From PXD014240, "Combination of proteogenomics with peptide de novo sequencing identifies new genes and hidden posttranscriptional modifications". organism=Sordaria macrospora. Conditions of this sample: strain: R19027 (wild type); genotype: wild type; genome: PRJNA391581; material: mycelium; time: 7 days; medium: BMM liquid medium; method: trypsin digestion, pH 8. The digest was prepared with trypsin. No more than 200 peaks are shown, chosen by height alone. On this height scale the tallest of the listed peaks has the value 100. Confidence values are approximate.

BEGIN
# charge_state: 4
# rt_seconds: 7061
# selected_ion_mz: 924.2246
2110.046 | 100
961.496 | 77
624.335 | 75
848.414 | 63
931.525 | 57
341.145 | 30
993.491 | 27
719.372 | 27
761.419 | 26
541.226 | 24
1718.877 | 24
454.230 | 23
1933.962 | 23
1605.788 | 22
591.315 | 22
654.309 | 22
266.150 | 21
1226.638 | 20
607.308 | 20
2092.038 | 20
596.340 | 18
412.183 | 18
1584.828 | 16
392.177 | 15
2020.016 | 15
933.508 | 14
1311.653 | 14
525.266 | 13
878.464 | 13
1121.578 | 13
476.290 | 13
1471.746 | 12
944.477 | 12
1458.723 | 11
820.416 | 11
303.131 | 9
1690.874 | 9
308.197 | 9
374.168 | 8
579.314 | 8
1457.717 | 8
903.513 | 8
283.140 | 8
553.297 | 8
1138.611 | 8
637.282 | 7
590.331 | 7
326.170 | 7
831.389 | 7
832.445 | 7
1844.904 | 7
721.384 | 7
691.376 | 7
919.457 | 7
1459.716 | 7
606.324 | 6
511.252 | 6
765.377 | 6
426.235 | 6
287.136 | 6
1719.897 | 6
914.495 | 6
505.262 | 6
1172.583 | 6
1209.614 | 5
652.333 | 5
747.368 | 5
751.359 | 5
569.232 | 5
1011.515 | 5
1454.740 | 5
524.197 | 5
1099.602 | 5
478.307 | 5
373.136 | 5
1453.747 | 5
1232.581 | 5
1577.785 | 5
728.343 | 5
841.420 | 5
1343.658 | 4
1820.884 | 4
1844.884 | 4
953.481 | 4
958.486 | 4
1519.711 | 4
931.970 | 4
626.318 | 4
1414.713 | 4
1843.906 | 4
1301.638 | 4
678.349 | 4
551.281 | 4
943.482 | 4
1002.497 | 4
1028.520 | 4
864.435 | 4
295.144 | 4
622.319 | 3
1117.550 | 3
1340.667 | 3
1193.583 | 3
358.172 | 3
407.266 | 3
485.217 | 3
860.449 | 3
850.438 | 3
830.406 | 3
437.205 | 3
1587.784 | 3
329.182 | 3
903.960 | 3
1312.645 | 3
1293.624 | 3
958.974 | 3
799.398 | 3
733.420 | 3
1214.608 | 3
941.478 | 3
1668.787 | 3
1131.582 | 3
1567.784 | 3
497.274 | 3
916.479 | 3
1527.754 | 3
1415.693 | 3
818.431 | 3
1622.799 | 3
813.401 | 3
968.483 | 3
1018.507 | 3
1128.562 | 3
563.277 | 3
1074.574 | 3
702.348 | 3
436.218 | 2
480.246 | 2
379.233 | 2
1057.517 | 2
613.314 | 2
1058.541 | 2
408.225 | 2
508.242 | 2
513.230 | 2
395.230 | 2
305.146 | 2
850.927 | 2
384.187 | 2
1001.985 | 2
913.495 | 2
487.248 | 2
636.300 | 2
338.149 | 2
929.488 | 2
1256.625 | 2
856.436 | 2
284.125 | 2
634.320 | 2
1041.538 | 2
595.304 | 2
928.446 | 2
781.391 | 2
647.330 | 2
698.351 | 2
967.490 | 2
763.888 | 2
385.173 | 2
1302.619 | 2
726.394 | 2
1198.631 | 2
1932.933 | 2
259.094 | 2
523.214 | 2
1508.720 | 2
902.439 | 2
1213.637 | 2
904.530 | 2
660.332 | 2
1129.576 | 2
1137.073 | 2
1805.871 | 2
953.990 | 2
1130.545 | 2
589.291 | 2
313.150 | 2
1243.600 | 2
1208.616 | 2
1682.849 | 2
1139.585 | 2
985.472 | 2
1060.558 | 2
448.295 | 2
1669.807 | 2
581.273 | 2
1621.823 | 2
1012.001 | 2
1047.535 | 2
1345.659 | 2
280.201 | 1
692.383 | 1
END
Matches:
  VAPDQLPPLPANEELPPAPIDSSIDKW[+3.9949]FFISGASA, tentative, 40%
Observed mass: 3692.869 Da
What each peak is:
- y4, 305.146
- y5, 392.177
- y6, 505.262
- y7, 652.333
- y8, 799.398
- y11, 1232.581
- y17, 1844.904
- y18 2+, 958.486
- y20, 2110.046
- b5, 511.252
- b6, 624.335
- b7, 721.384
- b9, 931.525
- b14, 1471.746
- b15, 1584.828
- y4-H2O, 287.136
- y5-H2O, 374.168
- y6-H2O, 487.248
- y7-H2O, 634.320
- y8-H2O, 781.391
- y13-H2O, 1414.713
- y13-NH3, 1415.693
- y20-H2O, 2092.038
- b6-H2O, 606.324
- b6-NH3, 607.308
- b9-NH3, 914.495
- b14-H2O, 1453.747
- b15-NH3, 1567.784
- a6, 596.340
- PPA internal, 266.150
- PAN internal, 283.140
- APD internal, 284.125
- SGAS internal, 303.131
- LPP internal, 308.197
- PID internal, 326.170
- ISGA internal, 329.182
- PDQ internal, 341.145
- NEE internal, 373.136
- PLPA internal, 379.233
- FFI internal, 408.225
- APDQ internal, 412.183
- PDQL internal, 454.230
- PPLPA internal, 476.290
- W[+3.9949]FF internal, 485.217
- PANEE internal, 541.226
- PDQLP internal, 551.281
- DKW[+3.9949]F internal, 581.273
- PPLPAN internal, 590.331
- PPAPID internal, 591.315
- KW[+3.9949]FF internal, 613.314
- PLPANE internal, 622.319
- PANEEL internal, 654.309
- b14-H2O iso1, 1454.740